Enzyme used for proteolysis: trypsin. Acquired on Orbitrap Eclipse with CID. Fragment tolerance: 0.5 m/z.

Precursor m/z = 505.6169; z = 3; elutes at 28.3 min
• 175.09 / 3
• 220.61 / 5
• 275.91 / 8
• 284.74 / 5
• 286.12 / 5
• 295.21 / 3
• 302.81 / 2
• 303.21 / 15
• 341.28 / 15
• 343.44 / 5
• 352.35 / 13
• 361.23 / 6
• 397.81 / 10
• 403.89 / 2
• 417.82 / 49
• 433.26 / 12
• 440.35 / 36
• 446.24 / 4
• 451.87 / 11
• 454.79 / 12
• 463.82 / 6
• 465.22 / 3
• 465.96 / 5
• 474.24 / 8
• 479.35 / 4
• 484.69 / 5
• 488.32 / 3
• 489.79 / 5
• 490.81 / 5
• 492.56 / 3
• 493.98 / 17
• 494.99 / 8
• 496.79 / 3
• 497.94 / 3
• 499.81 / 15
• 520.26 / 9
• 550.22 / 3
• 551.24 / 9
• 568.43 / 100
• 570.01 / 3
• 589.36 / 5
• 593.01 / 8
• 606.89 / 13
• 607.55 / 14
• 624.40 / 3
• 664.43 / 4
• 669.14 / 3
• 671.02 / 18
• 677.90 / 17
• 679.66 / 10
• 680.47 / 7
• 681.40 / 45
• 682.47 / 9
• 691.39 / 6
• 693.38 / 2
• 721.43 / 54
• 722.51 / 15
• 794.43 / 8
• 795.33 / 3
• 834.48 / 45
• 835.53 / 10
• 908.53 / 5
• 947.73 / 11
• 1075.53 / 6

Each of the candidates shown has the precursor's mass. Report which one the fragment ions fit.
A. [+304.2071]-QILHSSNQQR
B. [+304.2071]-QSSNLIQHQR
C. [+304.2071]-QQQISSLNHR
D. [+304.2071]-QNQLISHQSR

Best fit: B
Matched b and y ion counts: 5 for A, 22 for B, 3 for C and 4 for D.

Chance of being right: 0.99
Peak assignments: 568.43 y4, 721.43 b4, 417.82 b5²⁺, 834.48 b5, 681.40 y5, 440.35 y3, 671.02 b9²⁺, 499.81 parent-H2O³⁺, 303.21 y2, 341.28 y5²⁺, 722.51 b4 iso1, 606.89 b8²⁺, 433.26 b1, 454.79 y7²⁺, 947.73 b6, 835.53 b5 iso1, 397.81 y6²⁺, 682.47 y5 iso1, 520.26 b2, 551.24 y4-NH3, 474.24 b6²⁺, 794.43 y6, 1075.53 b7, 908.53 y7, 589.36 b3-H2O, 284.74 y4²⁺, 220.61 y3²⁺, 664.43 y5-NH3, 175.09 y1, 795.33 y6 iso1, 550.22 y4-H2O